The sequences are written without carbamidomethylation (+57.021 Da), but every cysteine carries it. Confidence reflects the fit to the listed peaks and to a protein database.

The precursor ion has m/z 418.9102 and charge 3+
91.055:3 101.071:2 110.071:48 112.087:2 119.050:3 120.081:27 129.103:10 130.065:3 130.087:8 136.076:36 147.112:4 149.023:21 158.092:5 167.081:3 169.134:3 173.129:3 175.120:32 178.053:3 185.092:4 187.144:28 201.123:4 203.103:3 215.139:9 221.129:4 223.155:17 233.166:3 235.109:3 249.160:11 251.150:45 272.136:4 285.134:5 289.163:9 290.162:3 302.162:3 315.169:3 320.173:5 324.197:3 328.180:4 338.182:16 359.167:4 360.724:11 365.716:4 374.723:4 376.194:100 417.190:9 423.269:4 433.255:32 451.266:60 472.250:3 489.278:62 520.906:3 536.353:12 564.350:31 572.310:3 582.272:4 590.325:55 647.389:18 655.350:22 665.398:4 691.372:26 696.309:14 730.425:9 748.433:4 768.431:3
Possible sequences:
* HLSLLTTLSNR, 0.99
Mods: none | Calculated monoisotopic mass: 1253.7092 Da | Error: -0.3 ppm | Intensity explained: 73% | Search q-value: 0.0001 | Order not fixed by the main ion series: H1-L2
Ion assignments: y3 376.194 | y4 489.278 | b4 451.266 | y5 590.325 | imm. H 110.071 | b2 251.150 | b4-H2O 433.255 | y1 175.120 | b5 564.350 | int. LT-CO 187.144 | y6 691.372 | b6-H2O 647.389 | a2 223.155 | b3 338.182 | a5 536.353 | int. LT 215.139 | y2 289.163 | y1-NH3 158.092 | b3-H2O 320.173 | b7-H2O 748.433 | int. LS 201.123 | a4 423.269 | b6 665.398 | int. TT-H2O 185.092 | y2-NH3 272.136 | b7-H2O 2+ 374.723 | y3-NH3 359.167 | int. LS-CO 173.129 | b6-H2O 2+ 324.197 | int. TT 203.103 | y5-H2O 572.310 | y4-NH3 472.250 | imm. R-NH3 112.087

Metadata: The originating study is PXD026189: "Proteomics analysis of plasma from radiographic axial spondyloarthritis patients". Sample species: Homo sapiens. The sample: material: depleted plasma; treatment: adalimumab; clinical group: axial spondyloarthritis, responder. The proteins underwent trypsin digestion. Recorded on Q Exactive HF.